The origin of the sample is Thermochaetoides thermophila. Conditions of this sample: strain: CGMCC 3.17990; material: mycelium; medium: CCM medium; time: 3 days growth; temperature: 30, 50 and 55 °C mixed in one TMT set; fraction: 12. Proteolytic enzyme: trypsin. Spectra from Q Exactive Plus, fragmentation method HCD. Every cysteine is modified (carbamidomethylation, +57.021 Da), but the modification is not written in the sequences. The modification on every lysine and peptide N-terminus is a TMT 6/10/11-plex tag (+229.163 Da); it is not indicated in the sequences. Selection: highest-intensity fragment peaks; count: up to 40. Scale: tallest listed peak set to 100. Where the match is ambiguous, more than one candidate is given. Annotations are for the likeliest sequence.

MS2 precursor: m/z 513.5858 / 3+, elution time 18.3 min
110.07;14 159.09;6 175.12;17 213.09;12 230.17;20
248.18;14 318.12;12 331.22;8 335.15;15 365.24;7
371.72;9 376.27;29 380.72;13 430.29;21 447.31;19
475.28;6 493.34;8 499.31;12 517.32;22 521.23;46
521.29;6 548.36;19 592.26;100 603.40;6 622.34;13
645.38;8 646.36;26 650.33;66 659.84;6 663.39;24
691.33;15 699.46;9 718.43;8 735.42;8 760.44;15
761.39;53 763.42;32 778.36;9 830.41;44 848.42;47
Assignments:
ion	m/z
Imm-W	159.09
y1	175.12
whole tag	230.17
y2-NH3	318.12
b1	331.22
y2	335.15
b2	430.29
b3-H2O	499.31
b3	517.32
y3	521.23
y4	592.26
b4	646.36
y5	691.33
b5	761.39
y6	778.36
b6-H2O	830.41
b6	848.42
Potential peptides:
  TVSEDSVAWCR (0.99)
Elemental formula: C62[13C]4H104N17[15N]O22S; Species: Chaetomium thermophilum; Precursor neutral mass: 1537.736 Da